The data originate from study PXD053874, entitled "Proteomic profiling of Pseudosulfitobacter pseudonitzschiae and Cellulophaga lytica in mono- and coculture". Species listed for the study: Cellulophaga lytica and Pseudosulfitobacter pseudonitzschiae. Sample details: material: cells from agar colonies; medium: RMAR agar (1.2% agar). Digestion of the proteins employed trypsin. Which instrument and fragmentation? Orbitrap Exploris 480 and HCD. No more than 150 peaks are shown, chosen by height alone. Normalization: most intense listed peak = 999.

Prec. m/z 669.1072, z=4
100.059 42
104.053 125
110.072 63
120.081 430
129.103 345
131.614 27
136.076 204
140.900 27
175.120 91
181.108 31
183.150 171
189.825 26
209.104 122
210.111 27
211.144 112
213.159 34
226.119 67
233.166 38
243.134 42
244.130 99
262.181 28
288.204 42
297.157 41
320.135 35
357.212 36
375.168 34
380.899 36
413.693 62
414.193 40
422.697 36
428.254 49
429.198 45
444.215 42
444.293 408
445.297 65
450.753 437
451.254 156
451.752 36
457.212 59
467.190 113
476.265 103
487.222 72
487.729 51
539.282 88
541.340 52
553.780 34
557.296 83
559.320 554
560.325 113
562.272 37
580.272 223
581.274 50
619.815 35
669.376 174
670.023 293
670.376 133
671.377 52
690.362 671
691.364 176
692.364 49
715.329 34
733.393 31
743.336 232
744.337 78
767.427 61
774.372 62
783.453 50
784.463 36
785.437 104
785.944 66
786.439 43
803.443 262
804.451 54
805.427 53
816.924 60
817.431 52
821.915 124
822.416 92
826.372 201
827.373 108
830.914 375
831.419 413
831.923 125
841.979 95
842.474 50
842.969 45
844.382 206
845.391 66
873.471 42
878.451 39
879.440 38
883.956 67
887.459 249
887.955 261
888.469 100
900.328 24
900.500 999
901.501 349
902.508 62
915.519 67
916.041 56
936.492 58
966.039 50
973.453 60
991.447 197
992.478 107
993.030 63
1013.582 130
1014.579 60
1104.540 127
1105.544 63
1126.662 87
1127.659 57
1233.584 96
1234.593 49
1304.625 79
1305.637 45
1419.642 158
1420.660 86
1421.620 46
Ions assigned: 175.12 y1 +R | 288.20 y2 +I | 444.29 y4 +GV | 559.32 y5 +D | 690.36 y6 +M | 803.44 y7 +L | 900.50 y8 +P | 450.75 y8++ | 1013.58 y9 +I | 1126.66 y10 +I | 785.44 y14++ | 841.98 y15++ +L | 915.52 y16++ +F | 966.04 y17++ +T | 209.10 b2 +HA | 467.19 b4 +EE | 580.27 b5 +L | 743.34 b6 +Y | 844.38 b7 +T | 422.70 b7++ | 991.45 b8 +F | 1104.54 b9 +L | 1233.58 b10 +E | 1304.63 b11 +A | 1419.64 b12 +D | 774.37 b13++ +K | 830.91 b14++ +I | 887.46 b15++ +I | 320.14 b3-H2O | 826.37 b7-H2O | 413.69 b7-H2O++ | 973.45 b8-H2O | 487.22 b8-H2O++ | 821.92 b14-H2O++ | 878.45 b15-H2O++ | 181.11 a2 | 183.15 int IP-CO | 211.14 int IP | 213.16 int VI | 243.13 int EL | 244.13 int DK | 357.21 int DKI | 428.25 int ADKI | 429.20 int LEAD | 457.21 int PLMD | 104.05 imm M | 110.07 imm H | 120.08 imm F | 136.08 imm Y | 414.19 b7-H2O++ 13C | 445.30 y4 13C | 451.25 y8++ 13C | 451.75 y8++ 13C2 | 560.33 y5 13C | 581.27 b5 13C | 691.36 y6 13C | 692.36 y6 13C2 | 744.34 b6 13C | 785.94 y14++ 13C | 786.44 y14++ 13C2 | 804.45 y7 13C | 822.42 b14-H2O++ 13C | 827.37 b7-H2O 13C | 831.42 b14++ 13C | 831.92 b14++ 13C2 | 842.47 y15++ 13C | 842.97 y15++ 13C2 | 845.39 b7 13C | 887.96 b15++ 13C | 901.50 y8 13C | 902.51 y8 13C2 | 1014.58 y9 13C | 1105.54 b9 13C | 1127.66 y10 13C | 1234.59 b10 13C | 1305.64 b11 13C
Best candidate: HAEELYTFLEADKIIPLMDGVIR
Chance of being right: 99%
PTMs: none | Formula: C122H193N29O36S | Mass error: +4.2 ppm | Backbone bonds with an ion: 19 of 22 | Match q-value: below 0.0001 | Protein: Ferredoxin--nitrite reductase (Celly_1972, F0RD93) | Location: 215-237 | Taxon: Cellulophaga lytica | Observed mass: 2672.400 Da | Stretches of unproven order: H1-A2, G20-V21